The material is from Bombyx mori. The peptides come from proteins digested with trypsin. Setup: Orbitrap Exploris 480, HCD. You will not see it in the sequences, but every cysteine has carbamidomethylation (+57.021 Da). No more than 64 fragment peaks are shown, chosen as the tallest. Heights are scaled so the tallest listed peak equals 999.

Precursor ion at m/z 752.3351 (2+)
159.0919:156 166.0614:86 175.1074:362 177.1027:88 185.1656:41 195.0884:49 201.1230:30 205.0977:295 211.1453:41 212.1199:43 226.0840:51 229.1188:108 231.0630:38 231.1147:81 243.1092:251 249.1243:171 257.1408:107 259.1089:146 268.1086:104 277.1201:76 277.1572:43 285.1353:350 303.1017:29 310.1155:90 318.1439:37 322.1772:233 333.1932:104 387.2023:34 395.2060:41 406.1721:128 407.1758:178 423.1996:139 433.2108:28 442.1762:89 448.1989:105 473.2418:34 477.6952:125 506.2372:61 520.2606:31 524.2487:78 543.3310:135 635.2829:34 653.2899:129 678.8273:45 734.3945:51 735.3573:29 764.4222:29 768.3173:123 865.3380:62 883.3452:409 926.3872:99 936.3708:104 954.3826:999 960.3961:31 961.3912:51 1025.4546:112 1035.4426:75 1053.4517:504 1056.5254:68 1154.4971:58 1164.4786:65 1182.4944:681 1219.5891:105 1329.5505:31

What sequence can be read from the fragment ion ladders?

Neutral mass 1502.656 Da (precursor m/z 752.3351, 2+).

b series | from N-terminus | start H+ (1.007):
b2 195.0884: +194.0811 = a gap (could be G + H, in either order)
b3 310.1155: +115.0271 = D
b4 423.1996: +113.0841 = L/I
b5 524.2487: +101.0491 = T
b6 653.2899: +129.0412 = E
b7 768.3173: +115.0274 = D
b8 883.3452: +115.0279 = D
b9 954.3826: +71.0374 = A
b10 1053.4517: +99.0691 = V
b11 1182.4944: +129.0427 = E
From the last b ion up to MH+ less water: 303.16 = a gap (could be F + R, in either order)

Partial sequence: [194.0811 Da]DLTEDDAVE[303.16 Da]. L = Leu or Ile.

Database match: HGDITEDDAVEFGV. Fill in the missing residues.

- HG: calculated 194.080, observed 194.0811
- FGV: calculated 303.158, observed 303.16
Calculated mass 1502.653 Da; observed 1502.656 Da.

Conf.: near certain
Fragment assignments: 175.1074 = y2, 177.1027 = int FG-CO, 195.0884 = b2, 201.1230 = int DI-CO, 205.0977 = int FG, 229.1188 = int DI, 231.0630 = int DD, 249.1243 = int EF-CO, 259.1089 = int EF-H2O, 277.1201 = int EF, 310.1155 = b3, 322.1772 = y3, 395.2060 = a4, 423.1996 = b4, 433.2108 = y4-H2O, 442.1762 = b8++, 477.6952 = b9++, 506.2372 = b5-H2O, 524.2487 = b5, 635.2829 = b6-H2O, 653.2899 = b6, 768.3173 = b7, 865.3380 = b8-H2O, 883.3452 = b8, 926.3872 = a9, 936.3708 = b9-H2O, 954.3826 = b9, 1025.4546 = a10, 1035.4426 = b10-H2O, 1053.4517 = b10, 1154.4971 = a11, 1164.4786 = b11-H2O, 1182.4944 = b11